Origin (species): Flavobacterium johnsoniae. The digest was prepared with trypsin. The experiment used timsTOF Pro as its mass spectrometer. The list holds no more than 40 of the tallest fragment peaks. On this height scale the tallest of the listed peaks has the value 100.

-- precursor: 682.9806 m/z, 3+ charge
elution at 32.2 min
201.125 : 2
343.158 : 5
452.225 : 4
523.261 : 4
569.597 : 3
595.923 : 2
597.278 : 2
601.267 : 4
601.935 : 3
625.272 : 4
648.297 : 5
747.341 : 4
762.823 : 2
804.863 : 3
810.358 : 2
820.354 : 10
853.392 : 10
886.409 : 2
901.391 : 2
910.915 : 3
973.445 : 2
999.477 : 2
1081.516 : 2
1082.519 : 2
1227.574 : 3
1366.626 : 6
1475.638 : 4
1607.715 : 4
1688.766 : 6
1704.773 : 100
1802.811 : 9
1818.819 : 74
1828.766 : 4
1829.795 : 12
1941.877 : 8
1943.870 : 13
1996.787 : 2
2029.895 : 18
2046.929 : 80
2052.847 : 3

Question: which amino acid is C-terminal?
Residue: arginine (R).

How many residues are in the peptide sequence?
Length: 17 residues.

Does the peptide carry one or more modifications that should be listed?
Yes, carbamidomethylation on C12.

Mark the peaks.
452.225 y4; 523.261 y5; 747.341 y12²⁺; 1607.715 y13; 1704.773 y14; 1818.819 y15; 343.158 b3; 820.354 b7; 1227.574 b10; 762.823 b12²⁺; 1475.638 y12-H2O; 901.391 y15-NH3²⁺; 201.125 a2; 2046.929 precursor; 625.272 PNEHF internal

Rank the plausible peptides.
DINPNEHFFLHC[+57.0215]AGGYR (near certain, 99%)

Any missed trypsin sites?
There are none.

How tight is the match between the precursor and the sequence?
From the calculated m/z, 682.9795, an error of +1.6 ppm follows.